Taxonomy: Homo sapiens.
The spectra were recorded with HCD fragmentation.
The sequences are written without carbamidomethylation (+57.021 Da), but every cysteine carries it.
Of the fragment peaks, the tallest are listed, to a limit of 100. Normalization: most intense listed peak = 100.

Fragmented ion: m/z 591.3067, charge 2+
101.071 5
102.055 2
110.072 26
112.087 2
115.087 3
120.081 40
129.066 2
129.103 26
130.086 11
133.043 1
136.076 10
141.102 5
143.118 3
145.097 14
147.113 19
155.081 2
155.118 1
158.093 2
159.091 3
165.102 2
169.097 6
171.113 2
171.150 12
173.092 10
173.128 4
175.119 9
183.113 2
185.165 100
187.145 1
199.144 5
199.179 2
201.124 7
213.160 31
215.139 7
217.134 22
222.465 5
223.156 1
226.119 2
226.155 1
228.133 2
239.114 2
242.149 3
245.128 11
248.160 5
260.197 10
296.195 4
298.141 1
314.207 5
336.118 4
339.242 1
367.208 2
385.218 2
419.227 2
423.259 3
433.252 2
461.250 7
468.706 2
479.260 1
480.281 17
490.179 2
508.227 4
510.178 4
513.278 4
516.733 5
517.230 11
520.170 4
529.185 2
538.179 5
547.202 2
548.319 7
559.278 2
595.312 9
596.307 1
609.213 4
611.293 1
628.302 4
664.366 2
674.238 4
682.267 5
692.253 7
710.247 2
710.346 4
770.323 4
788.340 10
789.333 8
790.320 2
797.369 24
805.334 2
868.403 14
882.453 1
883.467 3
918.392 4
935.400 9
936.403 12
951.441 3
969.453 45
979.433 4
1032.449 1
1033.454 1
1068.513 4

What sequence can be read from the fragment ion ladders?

The 2+ precursor at m/z 591.3067 corresponds to a neutral mass of 1180.599 Da.

Starting from water plus a proton (19.018), the y series reads from the C-terminus:
y1 147.113: +128.095 = K
y2 260.197: +113.084 = L/I
y3 423.259: +163.062 = Y
y4 480.281: +57.022 = G
y5 595.312: +115.031 = D
y7 797.369: +202.057 = perhaps D + S (order unknown)
y8 868.403: +71.034 = A
y9 969.453: +101.050 = T
y10 1068.513: +99.060 = V
Gap between the last y ion and the whole peptide (MH+): 113.09 = L/I

b ladder, starting at 1.007 for a proton, read from the N-terminus:
b2 213.160: +212.153 = perhaps L/I + V (order unknown)
b3 314.207: +101.047 = T

Combined: LVTA<gap 202.057>DGYLK. These steps give only the mass of each gap. I and L are not distinguished.

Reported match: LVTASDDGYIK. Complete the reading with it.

The gap of 202.057 is SD, calculated 202.059.
Calculated mass 1180.598 Da; observed 1180.599 Da.

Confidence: 0.99
Explained peaks:
ion	m/z
y1-H2O	129.103
y1-NH3	130.086
Imm-Y	136.076
internal-TA-CO	145.097
y1	147.113
internal-TA-H2O	155.081
internal-TA	173.092
internal-VT-CO	173.128
internal-VT-H2O	183.113
a2	185.165
internal-VT	201.124
b2	213.160
y2	260.197
b3-H2O	296.195
b3	314.207
internal-DGY	336.118
y3	423.259
y4	480.281
y5	595.312
y7	797.369
y8	868.403
y9-H2O	951.441
y9	969.453
y10	1068.513